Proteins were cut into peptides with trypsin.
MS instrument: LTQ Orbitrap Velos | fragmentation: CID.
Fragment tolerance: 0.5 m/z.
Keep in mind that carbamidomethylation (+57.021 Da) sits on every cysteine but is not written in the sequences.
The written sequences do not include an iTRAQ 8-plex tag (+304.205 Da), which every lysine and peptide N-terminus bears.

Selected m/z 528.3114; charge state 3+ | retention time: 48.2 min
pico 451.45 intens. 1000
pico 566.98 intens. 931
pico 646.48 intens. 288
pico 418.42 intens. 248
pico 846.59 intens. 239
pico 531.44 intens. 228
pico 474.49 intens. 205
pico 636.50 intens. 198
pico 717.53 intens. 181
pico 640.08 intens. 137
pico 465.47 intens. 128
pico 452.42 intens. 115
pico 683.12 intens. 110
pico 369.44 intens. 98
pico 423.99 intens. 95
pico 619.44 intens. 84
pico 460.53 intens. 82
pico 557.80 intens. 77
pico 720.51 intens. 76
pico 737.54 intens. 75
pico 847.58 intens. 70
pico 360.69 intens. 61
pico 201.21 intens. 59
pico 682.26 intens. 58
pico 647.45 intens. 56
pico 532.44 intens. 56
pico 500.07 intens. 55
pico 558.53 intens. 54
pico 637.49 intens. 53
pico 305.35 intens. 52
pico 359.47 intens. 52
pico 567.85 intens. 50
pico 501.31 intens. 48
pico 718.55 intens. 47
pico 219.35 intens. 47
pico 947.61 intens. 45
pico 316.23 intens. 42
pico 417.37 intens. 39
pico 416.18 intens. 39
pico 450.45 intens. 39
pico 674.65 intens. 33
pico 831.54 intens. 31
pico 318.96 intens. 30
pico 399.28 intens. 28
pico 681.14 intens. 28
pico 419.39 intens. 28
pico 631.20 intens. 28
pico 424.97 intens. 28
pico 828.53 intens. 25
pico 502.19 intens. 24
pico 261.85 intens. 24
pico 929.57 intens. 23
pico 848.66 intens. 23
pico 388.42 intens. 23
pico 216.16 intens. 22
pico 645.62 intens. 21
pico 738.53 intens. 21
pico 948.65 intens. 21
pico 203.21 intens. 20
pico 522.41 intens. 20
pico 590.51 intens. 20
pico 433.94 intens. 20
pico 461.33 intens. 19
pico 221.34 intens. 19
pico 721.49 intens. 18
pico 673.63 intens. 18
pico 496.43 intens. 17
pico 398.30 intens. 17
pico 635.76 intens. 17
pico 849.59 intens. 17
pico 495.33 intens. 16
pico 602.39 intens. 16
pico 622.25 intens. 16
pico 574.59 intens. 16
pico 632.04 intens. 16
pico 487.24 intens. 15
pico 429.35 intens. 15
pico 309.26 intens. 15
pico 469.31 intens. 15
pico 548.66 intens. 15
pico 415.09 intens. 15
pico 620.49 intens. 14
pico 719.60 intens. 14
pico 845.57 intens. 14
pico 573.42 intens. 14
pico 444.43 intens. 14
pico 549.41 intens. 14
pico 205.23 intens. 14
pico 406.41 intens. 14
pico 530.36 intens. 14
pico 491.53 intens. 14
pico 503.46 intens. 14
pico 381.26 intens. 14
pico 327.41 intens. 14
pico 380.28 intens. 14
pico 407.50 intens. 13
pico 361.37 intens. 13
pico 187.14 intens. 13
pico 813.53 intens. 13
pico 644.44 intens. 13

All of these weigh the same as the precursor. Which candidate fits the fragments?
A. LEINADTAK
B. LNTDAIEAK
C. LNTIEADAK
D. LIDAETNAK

D fits best. The b and y ion matches total 7 for A, 5 for B, 8 for C and 15 for D.

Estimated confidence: 99%
What each peak is: [(369.44, "y4++"), (418.42, "b1+"), (419.39, "b1+ M+1"), (423.99, "b5++"), (451.45, "y1+"), (452.42, "y1+ M+1"), (460.53, "y6-H2O++"), (465.47, "b6-H2O++"), (474.49, "b6++"), (531.44, "b2+"), (532.44, "b2+ M+1"), (566.98, "b8++"), (619.44, "y3-NH3+"), (620.49, "y3-NH3+ M+1"), (636.50, "y3+"), (637.49, "y3+ M+1"), (646.48, "b3+"), (647.45, "b3+ M+1"), (717.53, "b4+"), (718.55, "b4+ M+1"), (720.51, "y4-NH3+"), (721.49, "y4-NH3+ M+1"), (737.54, "y4+"), (738.53, "y4+ M+1"), (828.53, "b5-H2O+"), (846.59, "b5+"), (847.58, "b5+ M+1"), (929.57, "b6-H2O+"), (947.61, "b6+"), (948.65, "b6+ M+1")]